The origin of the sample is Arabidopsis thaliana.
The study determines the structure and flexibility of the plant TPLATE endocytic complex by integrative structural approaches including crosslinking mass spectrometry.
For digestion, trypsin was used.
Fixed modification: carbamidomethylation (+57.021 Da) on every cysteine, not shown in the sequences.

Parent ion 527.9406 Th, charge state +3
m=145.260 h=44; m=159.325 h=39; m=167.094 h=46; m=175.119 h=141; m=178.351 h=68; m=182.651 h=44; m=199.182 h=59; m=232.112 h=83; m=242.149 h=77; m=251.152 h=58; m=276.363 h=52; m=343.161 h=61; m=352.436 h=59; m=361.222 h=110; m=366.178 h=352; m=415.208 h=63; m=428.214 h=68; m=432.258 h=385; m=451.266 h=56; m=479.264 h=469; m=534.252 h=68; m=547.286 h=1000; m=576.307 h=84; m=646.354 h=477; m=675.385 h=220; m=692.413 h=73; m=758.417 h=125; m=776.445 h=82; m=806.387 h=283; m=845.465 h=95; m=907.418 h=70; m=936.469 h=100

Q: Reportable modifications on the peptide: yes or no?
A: Modifications to report: none.

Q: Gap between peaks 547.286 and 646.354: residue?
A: Delta = 99.068; match: valine (V) (residue mass 99.068).

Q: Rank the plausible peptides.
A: DLHLPVTCVDASVR
How sure: secure

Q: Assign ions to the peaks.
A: 175.119: y1; 361.222: y3; 432.258: y4; 547.286: y5; 646.354: y6; 806.387: y7; 366.178: b3; 479.264: b4; 675.385: b6; 936.469: b8; 758.417: b7-H2O; 451.266: a4; 251.152: LH internal

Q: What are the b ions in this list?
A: b3, b4, b6 and b8.

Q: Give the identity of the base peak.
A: m/z 547.286, ion y5, the last 5 residues (DASVR), charge 1+.

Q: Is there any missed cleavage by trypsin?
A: Missed cleavages: none.

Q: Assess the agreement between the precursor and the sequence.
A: The calculated value is m/z 527.9400, and the resulting error is +1.2 ppm.